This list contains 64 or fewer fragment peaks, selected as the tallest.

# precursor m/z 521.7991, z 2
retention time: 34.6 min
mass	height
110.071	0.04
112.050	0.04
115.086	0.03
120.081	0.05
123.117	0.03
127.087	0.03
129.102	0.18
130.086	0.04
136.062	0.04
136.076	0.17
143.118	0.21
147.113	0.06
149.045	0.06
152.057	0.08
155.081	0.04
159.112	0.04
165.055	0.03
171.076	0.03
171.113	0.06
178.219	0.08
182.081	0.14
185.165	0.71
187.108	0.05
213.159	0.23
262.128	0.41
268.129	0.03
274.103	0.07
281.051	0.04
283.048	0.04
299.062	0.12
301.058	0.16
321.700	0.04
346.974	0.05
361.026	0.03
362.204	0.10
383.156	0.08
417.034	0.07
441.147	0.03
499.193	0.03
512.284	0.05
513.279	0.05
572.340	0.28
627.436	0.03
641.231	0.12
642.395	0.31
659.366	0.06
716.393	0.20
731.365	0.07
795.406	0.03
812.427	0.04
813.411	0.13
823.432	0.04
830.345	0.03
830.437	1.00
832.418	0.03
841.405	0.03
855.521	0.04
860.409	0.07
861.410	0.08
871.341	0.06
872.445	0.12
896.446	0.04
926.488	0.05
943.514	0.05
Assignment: VINGSPISQK 99%
Elemental formula: C45H79N13O15
Precursor error: +1.7 ppm
Explained intensity: 46%
Source protein: Complement factor H (CFH, P08603)
Residues: 215-224
Protein's organism: Homo sapiens
Observed mass: 1041.584 Da
Residues whose order the peaks leave open: P6-I7, S8-Q9
Fragment ions: 147.11: y1 +K, 362.20: y3 +SQ, 572.34: y5 +PI, 659.37: y6 +S, 716.39: y7 +G, 830.44: y8 +N, 943.51: y9 +I, 213.16: b2 +VI, 129.10: y1-H2O, 130.09: y1-NH3, 812.43: y8-H2O, 813.41: y8-NH3, 926.49: y9-NH3, 185.17: a2

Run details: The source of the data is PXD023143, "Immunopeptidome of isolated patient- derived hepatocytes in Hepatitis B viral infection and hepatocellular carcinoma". Species sampled: Homo sapiens. Conditions of this sample: extract: HLA-I bound peptides (immunoprecipitation). Which protease was used? None; the peptides were measured undigested. The instrument in this experiment was Orbitrap Fusion Lumos; ions were fragmented by HCD.